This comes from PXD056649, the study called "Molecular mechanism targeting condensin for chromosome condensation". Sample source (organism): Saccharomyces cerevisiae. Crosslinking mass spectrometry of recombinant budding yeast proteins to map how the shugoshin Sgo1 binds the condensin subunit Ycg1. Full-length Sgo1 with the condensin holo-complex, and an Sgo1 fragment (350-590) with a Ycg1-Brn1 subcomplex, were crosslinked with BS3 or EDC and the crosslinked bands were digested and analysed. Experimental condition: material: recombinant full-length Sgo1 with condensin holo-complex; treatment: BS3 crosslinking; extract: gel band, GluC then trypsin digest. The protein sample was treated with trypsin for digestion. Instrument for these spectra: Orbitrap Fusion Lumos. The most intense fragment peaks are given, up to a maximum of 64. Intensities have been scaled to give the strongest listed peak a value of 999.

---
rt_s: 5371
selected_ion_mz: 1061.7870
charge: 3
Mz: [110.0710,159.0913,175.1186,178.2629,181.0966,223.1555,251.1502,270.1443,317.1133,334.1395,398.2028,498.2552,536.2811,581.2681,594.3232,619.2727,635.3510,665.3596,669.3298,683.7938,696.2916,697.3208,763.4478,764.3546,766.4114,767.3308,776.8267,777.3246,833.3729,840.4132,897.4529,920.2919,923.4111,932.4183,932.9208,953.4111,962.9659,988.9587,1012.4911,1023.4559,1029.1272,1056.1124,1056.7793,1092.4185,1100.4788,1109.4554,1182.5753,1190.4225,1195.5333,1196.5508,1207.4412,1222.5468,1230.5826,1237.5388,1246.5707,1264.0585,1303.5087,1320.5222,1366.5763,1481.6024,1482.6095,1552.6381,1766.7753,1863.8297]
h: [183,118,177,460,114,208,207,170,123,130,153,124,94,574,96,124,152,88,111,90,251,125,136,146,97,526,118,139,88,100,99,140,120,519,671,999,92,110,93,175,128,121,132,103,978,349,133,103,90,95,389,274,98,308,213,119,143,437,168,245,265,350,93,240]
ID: STVSANHS[Phospho]NNDIPTIADEHFWADNYER
Reliability: low, 50%
Other candidates: STVS[Phospho]ANHSNNDIPTIADEHFWADNYER, very low, 20%; ST[Phospho]VSANHSNNDIPTIADEHFWADNYER, very low, 15%; S[Phospho]TVSANHSNNDIPTIADEHFWADNYER, very low, 10%
Too few site-determining ions to place the modification firmly.
Source protein: Condensin complex subunit 2 (BRN1, P38170); Protein positions: 541-567; Taxon: Saccharomyces cerevisiae
Peak identities (first sequence): immonium H = 110.0710, immonium W = 159.0913, y1+ = 175.1186, b3-H2O+ = 270.1443, PTIAD internal = 498.2552, y4+ = 581.2681, y9++ = 619.2727, a7+ = 669.3298, y10++ = 683.7938, y5+ = 696.2916, b7+ = 697.3208, y6+ = 767.3308, y12++ = 776.8267, y12++ iso1 = 777.3246, y13++ = 833.3729, y15-H2O++ = 923.4111, y15++ = 932.4183, y15++ iso1 = 932.9208, y7+ = 953.4111, y16++ = 988.9587, p-H3PO4+++ = 1029.1272, p-NH3+++ = 1056.1124, b10+ = 1092.4185, y8+ = 1100.4788, b11-H3PO4+ = 1109.4554, b22-H3PO4++ = 1195.5333, b11+ = 1207.4412, b12-H3PO4+ = 1222.5468, y9+ = 1237.5388, b12+ = 1320.5222, y10+ = 1366.5763, y11+ = 1481.6024, y11+ iso1 = 1482.6095, y12+ = 1552.6381, y14+ = 1766.7753, y15+ = 1863.8297